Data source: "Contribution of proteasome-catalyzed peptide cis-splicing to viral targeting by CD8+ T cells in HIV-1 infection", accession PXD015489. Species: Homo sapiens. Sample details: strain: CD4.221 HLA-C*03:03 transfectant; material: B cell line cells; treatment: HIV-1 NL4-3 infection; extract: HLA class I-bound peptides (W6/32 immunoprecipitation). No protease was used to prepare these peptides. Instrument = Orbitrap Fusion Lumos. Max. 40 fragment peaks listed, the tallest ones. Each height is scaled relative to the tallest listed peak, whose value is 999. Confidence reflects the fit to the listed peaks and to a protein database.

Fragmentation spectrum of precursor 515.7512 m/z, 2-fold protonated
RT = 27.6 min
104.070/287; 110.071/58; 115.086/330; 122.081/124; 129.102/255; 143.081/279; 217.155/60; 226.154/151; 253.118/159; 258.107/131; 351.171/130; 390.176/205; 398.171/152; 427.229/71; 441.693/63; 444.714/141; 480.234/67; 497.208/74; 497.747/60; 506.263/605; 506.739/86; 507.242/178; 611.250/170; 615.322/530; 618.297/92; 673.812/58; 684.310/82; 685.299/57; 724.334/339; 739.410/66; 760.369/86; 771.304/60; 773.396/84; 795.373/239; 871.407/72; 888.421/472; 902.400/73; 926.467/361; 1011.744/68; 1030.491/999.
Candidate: AADGTPKHSF (99%)
Molecular formula: C45H67N13O15; Error: -0.1 ppm; Explained intensity: 55%; From protein: E3 ubiquitin-protein ligase HECW2 (HECW2, Q9P2P5); Residues: 377-386; Protein's organism: Homo sapiens; Precursor neutral mass: 1029.488 Da; Residues the ladder does not order: G4-T5, P6-K7, S9-F10
Labelled peaks: precursor (1030.491); y5 (615.322); y8 (888.421); a2 (115.086); b2 (143.081); y3 (390.176); precursor-NH3 2+ (507.242); y2 (253.118); b5-H2O (398.171); int PK (226.154); y8 2+ (444.714); b3 (258.107); b8-H2O (760.369); precursor-H2O 2+ (506.739); y7 (773.396); y8-NH3 (871.407); y9 2+ (480.234); immonium H (110.071)